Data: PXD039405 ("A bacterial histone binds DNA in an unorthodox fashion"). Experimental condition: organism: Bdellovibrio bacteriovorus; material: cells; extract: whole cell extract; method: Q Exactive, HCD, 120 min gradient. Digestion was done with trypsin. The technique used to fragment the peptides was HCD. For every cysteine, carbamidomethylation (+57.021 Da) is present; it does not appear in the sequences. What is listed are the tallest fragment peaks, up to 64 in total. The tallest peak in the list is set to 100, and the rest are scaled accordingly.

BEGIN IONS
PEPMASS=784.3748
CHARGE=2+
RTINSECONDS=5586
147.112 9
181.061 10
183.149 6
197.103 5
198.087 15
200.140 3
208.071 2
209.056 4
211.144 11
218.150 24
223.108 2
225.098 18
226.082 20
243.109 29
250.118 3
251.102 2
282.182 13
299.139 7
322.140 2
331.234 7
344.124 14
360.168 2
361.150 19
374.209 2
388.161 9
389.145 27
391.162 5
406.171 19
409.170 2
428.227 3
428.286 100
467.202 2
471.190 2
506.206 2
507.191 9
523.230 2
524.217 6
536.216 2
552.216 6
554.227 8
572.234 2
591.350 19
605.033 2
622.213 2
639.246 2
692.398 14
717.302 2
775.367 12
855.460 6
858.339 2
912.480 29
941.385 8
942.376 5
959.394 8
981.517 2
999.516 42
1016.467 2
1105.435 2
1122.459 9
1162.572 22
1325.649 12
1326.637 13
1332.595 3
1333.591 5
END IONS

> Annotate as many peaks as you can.
147.112 is y1 | 183.149 is int(PL-CO) | 200.140 is y2-H2O | 211.144 is int(PL) | 218.150 is y2 | 223.108 is int(YS-CO) | 225.098 is b2-H2O | 226.082 is b2-NH3 | 243.109 is b2 | 251.102 is int(YS) | 282.182 is int(PLA) | 322.140 is int(GYT) | 331.234 is y3 | 374.209 is int(YPL) | 388.161 is b3-H2O | 389.145 is b3-NH3 | 406.171 is b3 | 409.170 is int(SGYT) | 428.286 is y4 | 471.190 is int(YYSG) | 591.350 is y5 | 639.246 is b5-NH3 | 692.398 is y6 | 775.367 is parent-H2O++ | 855.460 is y7 | 858.339 is b7-H2O | 912.480 is y8 | 959.394 is b8-H2O | 999.516 is y9 | 1122.459 is b9-H2O | 1162.572 is y10 | 1325.649 is y11 | 1332.595 is b11-H2O

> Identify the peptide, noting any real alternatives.
QNYYSGYTYPLAK - near certain

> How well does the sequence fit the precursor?
The deviation from the calculated m/z of 784.3750 is -0.3 ppm.